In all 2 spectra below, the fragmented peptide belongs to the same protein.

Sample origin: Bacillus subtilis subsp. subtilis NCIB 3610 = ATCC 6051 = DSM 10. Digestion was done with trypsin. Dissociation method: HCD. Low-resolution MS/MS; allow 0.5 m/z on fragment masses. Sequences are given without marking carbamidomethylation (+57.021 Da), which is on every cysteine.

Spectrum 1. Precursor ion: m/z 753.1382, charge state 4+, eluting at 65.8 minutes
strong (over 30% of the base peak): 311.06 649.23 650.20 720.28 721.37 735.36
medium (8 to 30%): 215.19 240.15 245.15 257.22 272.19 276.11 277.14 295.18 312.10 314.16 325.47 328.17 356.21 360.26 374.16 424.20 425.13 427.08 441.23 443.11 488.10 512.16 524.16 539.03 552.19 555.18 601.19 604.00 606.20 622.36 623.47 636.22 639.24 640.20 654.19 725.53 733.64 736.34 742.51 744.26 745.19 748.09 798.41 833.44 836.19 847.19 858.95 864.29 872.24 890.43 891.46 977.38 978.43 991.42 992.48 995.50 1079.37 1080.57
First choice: QQALGGVDLIKDDEIFFETGLAPFETR, probability 99%
Marked peaks:
mz,ion
276.11,y(2)
311.06,b(3)-NH3
328.17,b(3)
424.20,b(4)-NH3
441.23,b(4)
552.19,y(4)
555.18,b(6)
649.23,y(5)
650.20,y(5) iso1
654.19,b(7)
720.28,y(6)
798.41,b(15)^2
833.44,y(7)
890.43,y(8)
891.46,y(8) iso1
978.43,b(10)-NH3
991.42,y(9)
992.48,y(9) iso1
995.50,b(10)

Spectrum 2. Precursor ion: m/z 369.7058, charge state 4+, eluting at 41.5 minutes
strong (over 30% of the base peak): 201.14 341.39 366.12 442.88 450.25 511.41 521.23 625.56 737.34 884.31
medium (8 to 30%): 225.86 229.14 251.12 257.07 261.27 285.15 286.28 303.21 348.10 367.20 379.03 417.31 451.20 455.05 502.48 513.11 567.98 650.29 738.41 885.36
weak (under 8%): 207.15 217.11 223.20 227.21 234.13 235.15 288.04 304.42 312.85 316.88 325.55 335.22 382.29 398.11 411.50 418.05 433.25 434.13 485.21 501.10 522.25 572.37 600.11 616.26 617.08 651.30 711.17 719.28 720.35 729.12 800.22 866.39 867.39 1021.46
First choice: LIDLHFSEAFKR, probability 99%
Marked peaks:
mz,ion
225.86,y(3)^2
227.21,b(2)
261.27,y(4)^2
285.15,y(2)-H2O
303.21,y(2)
341.39,y(8)^3
379.03,y(9)^3
417.31,y(10)^3
442.88,y(7)^2
450.25,y(3)
451.20,y(3) iso1
455.05,y(11)^3 or b(4)
511.41,y(8)^2
521.23,y(4)
522.25,y(4) iso1
567.98,y(9)^2
616.26,y(10)-H2O^2
625.56,y(10)^2
650.29,y(5)
719.28,y(6)-H2O
720.35,y(6)-NH3
737.34,y(6)
738.41,y(6) iso1
866.39,y(7)-H2O
867.39,y(7)-NH3
884.31,y(7)
885.36,y(7) iso1
1021.46,y(8)

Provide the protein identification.
2,3-diketo-5-methylthiopentyl-1-phosphate enolase (mtnW, O31666).

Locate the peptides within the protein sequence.
LIDLHFSEAFKR (101-112), QQALGGVDLIKDDEIFFETGLAPFETR (157-183).

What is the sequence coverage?
39 of 405 residues covered (10%).